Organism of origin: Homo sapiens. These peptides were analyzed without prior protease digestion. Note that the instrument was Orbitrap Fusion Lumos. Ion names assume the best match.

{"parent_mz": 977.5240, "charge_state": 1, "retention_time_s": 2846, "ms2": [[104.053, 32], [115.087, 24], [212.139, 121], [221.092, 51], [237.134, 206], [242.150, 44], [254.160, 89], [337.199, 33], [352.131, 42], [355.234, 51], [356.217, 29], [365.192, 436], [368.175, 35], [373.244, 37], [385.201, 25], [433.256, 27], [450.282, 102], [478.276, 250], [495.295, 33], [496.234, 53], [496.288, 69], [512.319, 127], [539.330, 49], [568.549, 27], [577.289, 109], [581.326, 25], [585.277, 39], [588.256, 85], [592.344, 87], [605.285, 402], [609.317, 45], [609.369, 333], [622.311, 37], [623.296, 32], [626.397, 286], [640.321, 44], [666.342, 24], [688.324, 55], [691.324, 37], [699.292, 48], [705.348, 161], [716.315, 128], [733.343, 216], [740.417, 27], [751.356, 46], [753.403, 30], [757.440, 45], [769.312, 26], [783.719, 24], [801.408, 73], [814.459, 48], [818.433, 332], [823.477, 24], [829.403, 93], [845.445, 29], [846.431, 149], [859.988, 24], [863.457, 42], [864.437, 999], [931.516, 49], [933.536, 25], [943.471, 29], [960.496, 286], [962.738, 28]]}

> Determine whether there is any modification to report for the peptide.
No, nothing to report.

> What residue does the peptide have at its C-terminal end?
Leucine or isoleucine, written L/I.

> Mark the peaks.
104.053 -> imm M, 221.092 -> b2, 352.131 -> b3, 355.234 -> y3-H2O, 373.244 -> y3, 385.201 -> int(MPR), 512.319 -> y4-NH3, 577.289 -> a5, 588.256 -> b5-NH3, 605.285 -> b5, 609.369 -> y5-NH3, 626.397 -> y5, 705.348 -> a6, 716.315 -> b6-NH3, 733.343 -> b6, 740.417 -> y6-NH3, 757.440 -> y6, 814.459 -> y7, 818.433 -> a7, 829.403 -> b7-NH3, 846.431 -> b7, 960.496 -> precursor-NH3

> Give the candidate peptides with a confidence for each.
YGMPRQIL, probability 99%

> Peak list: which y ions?
y3, y5, y6 and y7.

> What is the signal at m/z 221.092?
The m/z 221.092 peak is b2, meaning the first 2 residues (YG), charge 1+.